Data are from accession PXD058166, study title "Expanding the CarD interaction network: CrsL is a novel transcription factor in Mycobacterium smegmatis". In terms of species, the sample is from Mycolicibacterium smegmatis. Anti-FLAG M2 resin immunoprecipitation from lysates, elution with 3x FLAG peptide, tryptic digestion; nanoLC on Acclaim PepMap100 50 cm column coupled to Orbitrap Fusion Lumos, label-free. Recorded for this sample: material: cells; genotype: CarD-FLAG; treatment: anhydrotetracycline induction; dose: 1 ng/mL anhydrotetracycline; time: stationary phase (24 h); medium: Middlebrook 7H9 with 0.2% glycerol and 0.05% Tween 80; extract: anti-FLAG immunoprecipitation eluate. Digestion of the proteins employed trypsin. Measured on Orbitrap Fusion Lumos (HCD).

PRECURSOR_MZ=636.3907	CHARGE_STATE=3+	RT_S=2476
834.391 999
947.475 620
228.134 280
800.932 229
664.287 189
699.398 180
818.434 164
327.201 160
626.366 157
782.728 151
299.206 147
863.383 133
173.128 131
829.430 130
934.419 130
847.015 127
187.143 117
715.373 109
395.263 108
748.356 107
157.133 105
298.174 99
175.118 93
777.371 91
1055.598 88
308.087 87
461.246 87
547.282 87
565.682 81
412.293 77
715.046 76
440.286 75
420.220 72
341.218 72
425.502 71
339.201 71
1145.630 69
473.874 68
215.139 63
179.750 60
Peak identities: 699.398 y7, 1055.598 y10 +DKI, 626.366 y12^2+ +PV, 847.015 y16^2+, 215.139 b2 +IT, 298.174 b3-H2O, 187.143 a2
Candidates: {"ITTIKVPVDKIGEVIGPK": "low"}
Observed mass: 1906.150 Da